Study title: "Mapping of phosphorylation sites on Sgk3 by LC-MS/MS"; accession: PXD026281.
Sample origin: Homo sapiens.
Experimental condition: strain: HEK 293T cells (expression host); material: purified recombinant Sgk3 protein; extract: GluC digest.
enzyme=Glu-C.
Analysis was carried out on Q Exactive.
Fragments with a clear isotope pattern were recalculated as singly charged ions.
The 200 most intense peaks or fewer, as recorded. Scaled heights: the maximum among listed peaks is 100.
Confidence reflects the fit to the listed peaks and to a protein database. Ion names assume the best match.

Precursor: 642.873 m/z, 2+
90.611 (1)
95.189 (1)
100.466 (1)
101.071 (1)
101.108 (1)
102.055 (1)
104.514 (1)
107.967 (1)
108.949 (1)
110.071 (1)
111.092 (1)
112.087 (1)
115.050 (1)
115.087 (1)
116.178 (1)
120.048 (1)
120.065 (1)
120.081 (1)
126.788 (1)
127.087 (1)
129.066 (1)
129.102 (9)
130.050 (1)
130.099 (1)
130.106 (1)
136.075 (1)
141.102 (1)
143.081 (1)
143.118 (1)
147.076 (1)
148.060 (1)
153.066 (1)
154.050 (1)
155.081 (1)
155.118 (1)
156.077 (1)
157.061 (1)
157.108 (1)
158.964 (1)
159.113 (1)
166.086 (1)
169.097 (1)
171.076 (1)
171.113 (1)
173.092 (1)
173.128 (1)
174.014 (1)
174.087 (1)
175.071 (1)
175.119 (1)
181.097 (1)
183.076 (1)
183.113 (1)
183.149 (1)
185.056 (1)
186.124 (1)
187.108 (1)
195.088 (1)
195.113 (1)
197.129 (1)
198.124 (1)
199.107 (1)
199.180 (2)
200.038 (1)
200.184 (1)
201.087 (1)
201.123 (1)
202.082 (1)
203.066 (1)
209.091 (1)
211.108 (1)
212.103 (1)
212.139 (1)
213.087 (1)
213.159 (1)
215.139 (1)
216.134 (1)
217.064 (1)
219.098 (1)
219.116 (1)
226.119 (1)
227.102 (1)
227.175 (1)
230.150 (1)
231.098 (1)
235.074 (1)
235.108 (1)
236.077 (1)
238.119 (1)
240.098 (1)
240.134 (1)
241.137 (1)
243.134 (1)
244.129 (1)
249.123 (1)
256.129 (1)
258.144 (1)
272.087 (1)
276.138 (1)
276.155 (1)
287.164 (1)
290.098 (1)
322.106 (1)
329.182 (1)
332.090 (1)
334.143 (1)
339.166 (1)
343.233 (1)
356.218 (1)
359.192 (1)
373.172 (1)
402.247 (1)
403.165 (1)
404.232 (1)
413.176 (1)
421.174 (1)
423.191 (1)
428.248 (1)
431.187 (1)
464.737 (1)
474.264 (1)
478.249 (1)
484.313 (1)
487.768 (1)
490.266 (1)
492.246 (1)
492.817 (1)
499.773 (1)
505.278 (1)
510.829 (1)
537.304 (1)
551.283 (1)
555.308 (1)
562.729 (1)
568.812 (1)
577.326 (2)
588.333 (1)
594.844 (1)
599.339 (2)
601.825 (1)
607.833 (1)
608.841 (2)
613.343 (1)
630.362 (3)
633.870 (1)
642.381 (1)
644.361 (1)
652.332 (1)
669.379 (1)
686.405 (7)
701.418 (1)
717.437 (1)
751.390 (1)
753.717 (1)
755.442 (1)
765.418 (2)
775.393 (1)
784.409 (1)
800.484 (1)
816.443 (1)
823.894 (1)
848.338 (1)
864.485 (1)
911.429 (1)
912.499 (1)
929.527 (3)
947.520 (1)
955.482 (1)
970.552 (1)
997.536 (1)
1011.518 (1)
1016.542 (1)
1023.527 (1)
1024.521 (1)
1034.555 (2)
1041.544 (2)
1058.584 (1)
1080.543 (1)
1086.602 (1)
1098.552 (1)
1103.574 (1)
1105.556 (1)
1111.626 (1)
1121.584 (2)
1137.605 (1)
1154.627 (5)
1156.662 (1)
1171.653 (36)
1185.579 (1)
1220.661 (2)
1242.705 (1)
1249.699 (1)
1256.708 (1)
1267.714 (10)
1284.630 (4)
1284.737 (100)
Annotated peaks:
m/z 402.247: y3 +NRL
m/z 686.405: y5 +RQ
m/z 929.527: y7 +KD
m/z 1171.653: y9 +LE
m/z 227.175: b2 +LL
m/z 356.218: b3 +E
m/z 484.313: b4 +K
m/z 599.339: b5 +D
m/z 755.442: b6 +R
m/z 997.536: b8 +QN
m/z 577.326: b9^2 +R
m/z 669.379: y5-17
m/z 784.409: y6-17
m/z 912.499: y7-17
m/z 1041.544: y8-17
m/z 1154.627: y9-17
m/z 490.266: b8-18^2
m/z 568.812: b9-17^2
m/z 199.180: a2
m/z 633.870: precursor-18^2
m/z 1284.737: precursor
m/z 373.172: internal EKD
m/z 555.308: internal RQNR
m/z 101.071: Imm-Q
m/z 101.108: Imm-K
m/z 102.055: Imm-E
m/z 112.087: Imm-R-17
m/z 200.184: a2 13C
Top candidate: LLEKDRQNRL
ID confidence: firm
Next best: -
Formula: C54H97N19O17
Monoisotopic mass: 1283.7310 Da
Matched intensity: 64%
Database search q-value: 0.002
Protein: Serine/threonine-protein kinase Sgk3 (SGK3, Q96BR1)
Protein positions: 395-404
Measured neutral mass: 1283.731 Da
Residues whose order the peaks leave open: none